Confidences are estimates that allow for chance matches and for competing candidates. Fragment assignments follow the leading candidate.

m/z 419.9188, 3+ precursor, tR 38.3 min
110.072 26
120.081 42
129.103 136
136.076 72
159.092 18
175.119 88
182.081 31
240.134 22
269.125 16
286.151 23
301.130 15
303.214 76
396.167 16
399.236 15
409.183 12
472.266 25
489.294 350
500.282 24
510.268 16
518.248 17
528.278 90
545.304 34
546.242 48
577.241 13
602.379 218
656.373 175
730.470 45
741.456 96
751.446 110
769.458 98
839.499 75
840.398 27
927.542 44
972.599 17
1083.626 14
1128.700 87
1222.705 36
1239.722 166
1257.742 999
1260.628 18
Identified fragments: y1 +R 175.12; y2 +K 303.21; y3 +W 489.29; y4 +L 602.38; y5 +K 730.47; y7 +IE 972.60; y8 +R 1128.70; b2 +ER 286.15; b3 +I 399.24; b4 +E 528.28; b5 +K 656.37; b6 +L 769.46; b8 +WK 1083.63; y3-NH3 472.27; b2-NH3 269.13; b4-H2O 510.27; b6-H2O 751.45; a4 500.28; precursor 1257.74; W immonium 159.09
Putative peptide: ERIEKLWKR
Assignment confidence: high
Other contenders: none in contention
Modified residues: none; Monoisotopic mass: 1256.7353 Da; Precursor error: -0.6 ppm; Source protein: Protein ELYS (AHCTF1, Q8WYP5); Location: 734-742; Neutral mass: 1256.735 Da; Order not shown by the fragments: none

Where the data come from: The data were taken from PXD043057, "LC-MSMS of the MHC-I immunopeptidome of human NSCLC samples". In terms of species, the sample is from Homo sapiens. Conditions of this sample: material: lung tumor tissue; clinical group: non-small cell lung carcinoma; extract: MHC class I immunoprecipitation (W6/32), eluted peptides. No protease was added before measurement. The instrument was orbitrap.